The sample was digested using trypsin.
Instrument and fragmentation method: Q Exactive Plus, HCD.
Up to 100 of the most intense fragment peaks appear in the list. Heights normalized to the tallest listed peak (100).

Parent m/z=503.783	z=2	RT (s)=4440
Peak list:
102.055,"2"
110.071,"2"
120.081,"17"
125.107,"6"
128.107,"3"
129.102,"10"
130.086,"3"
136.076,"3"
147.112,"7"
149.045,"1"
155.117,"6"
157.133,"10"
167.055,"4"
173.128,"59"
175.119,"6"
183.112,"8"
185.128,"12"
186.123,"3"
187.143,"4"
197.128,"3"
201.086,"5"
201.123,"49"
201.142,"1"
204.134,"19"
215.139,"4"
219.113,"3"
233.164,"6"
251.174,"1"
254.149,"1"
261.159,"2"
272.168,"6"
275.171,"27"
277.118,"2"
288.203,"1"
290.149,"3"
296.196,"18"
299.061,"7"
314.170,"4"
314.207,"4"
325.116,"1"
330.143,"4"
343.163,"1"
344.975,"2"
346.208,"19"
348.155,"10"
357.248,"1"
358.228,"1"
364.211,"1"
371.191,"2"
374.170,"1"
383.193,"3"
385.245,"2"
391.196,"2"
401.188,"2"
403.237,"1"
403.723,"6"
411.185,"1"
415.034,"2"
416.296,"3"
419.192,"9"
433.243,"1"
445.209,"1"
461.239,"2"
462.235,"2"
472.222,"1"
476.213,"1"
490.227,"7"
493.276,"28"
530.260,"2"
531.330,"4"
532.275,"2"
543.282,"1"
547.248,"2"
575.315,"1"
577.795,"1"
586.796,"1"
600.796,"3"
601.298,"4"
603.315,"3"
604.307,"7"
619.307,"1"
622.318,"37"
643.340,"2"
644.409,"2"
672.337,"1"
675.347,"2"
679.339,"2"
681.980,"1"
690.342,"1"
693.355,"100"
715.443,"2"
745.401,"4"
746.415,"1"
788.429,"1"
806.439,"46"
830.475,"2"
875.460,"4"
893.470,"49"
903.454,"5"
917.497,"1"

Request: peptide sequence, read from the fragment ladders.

A neutral mass of 1005.551 Da follows from the precursor at m/z 503.783 with charge 2+.

The y series goes from the C-terminus, and its starting value is water plus a proton (19.018):
y1 147.112: +128.094 = K
y2 204.134: +57.022 = G
y3 275.171: +71.037 = A
y4 346.208: +71.037 = A
y5 493.276: +147.068 = F
y6 622.318: +129.042 = E
y7 693.355: +71.037 = A
y8 806.439: +113.084 = L/I
y9 893.470: +87.031 = S
Subtract the last y ion from the whole peptide (MH+): 113.09 = L/I

b ladder as read from the N-terminus, with a proton (1.007) as the base:
b2 201.123: +200.116 = a gap that may be L/I + S, or T + V (this step gives no order)
b3 314.207: +113.084 = L/I
b4 385.245: +71.038 = A

Assigned peptide LSIAEFAAGK, theoretical mass 1005.549 Da. The ladders do not distinguish L from I.

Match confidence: 0.99
Identified fragments: 147.112 y1, 204.134 y2, 275.171 y3, 346.208 y4, 493.276 y5, 622.318 y6, 693.355 y7, 806.439 y8, 403.723 y8²⁺, 893.470 y9, 201.123 b2, 314.207 b3, 385.245 b4, 129.102 y1-H2O, 130.086 y1-NH3, 186.123 y2-H2O, 604.307 y6-H2O, 675.347 y7-H2O, 788.429 y8-H2O, 875.460 y9-H2O, 183.112 b2-H2O, 296.196 b3-H2O, 643.340 b6-H2O, 173.128 a2, 357.248 a4, 157.133 internal IA-CO, 185.128 internal IA, 201.086 internal AE, 219.113 internal FA, 277.118 internal EF, 290.149 internal FAA, 314.170 internal IAE, 330.143 internal AEF-H2O, 348.155 internal AEF, 419.192 internal AEFA, 461.239 internal IAEF, 102.055 immonium E, 120.081 immonium F